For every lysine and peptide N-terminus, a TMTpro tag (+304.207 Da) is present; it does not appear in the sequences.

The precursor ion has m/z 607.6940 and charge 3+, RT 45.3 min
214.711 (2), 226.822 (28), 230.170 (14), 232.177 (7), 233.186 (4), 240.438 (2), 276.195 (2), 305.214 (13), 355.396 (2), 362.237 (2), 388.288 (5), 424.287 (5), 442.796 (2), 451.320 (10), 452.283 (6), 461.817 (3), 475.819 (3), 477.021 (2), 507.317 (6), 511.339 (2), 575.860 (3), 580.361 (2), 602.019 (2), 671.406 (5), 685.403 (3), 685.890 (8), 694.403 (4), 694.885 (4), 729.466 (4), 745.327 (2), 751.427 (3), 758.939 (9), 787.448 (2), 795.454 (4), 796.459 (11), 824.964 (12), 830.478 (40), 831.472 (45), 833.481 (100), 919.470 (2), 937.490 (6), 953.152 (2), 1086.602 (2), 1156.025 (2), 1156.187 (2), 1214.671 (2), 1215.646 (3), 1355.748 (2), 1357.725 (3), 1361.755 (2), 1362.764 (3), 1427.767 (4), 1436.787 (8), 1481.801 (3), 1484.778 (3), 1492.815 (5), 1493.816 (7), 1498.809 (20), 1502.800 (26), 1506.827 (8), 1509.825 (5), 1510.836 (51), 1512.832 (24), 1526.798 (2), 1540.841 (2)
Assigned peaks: 451.320 -> y1+, 580.361 -> y2+, 694.403 -> y3+, 751.427 -> y4+, 937.490 -> y6+, 685.403 -> y7++, 452.283 -> b1+, 442.796 -> b2++, 507.317 -> b3++, 424.287 -> a1+, 602.019 -> parent-NH3+++, 305.214 -> tag ion
Shortlist: {"FKEGGNEK": 0.90}
PTMs: only the fixed ones | Molecular formula: C63[13C]21H136N14[15N]6O23 | Theoretical neutral mass: 1820.0614 Da | Matched intensity: 11% | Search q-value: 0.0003

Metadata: Proteins were proteolysed with trypsin. Data acquired on Orbitrap Fusion Lumos.